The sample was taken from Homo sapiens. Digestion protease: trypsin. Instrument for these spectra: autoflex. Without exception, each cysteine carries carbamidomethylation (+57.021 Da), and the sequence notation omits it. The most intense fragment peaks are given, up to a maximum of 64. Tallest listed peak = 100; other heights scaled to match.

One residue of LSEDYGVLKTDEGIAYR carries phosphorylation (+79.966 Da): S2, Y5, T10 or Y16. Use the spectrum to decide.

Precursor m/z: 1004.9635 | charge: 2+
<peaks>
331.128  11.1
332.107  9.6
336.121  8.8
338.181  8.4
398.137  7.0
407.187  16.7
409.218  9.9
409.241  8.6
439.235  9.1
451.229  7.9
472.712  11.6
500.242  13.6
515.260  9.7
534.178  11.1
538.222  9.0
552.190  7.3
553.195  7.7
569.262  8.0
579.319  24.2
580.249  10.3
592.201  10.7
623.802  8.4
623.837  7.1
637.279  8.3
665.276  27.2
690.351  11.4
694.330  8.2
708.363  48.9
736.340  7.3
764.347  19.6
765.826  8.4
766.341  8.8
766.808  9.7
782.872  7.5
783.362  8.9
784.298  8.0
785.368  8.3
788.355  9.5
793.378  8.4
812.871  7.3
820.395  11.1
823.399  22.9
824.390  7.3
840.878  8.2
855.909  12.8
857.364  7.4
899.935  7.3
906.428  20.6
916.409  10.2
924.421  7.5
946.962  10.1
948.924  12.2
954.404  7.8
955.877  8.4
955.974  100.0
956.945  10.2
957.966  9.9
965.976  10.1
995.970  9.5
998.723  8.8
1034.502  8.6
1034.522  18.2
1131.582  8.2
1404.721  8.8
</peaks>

The modified site is T10, giving LSEDYGVLKT[Phospho]DEGIAYR. Evidence: b6 at 665.276 and b7 at 764.347. Fits T10. Does not fit Y5. Compatible with y5 at 579.319, y6 at 708.363 and y7 at 823.399: T10. Not compatible: Y16. Supporting ion data: b6 at 665.276, b7 at 764.347 and y13++ at 782.872. Fit: T10, not S2.

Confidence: near certain, 99%
Labelled peaks: 338.18 [y2 +YR] | 409.22 [y3 +A] | 579.32 [y5 +GI] | 708.36 [y6 +E] | 823.40 [y7 +D] | 782.87 [y13++] | 665.28 [b6] | 764.35 [b7 +V] | 690.35 [y6-H2O] | 906.43 [y8-H3PO4] | 1034.52 [y9-H3PO4] | 623.84 [y11-H3PO4++] | 855.91 [y15-H3PO4++] | 637.28 [a6] | 955.97 [precursor-H3PO4++] | 995.97 [precursor-H2O++] | 332.11 [int SED] | 538.22 [int LKT[Phospho]D]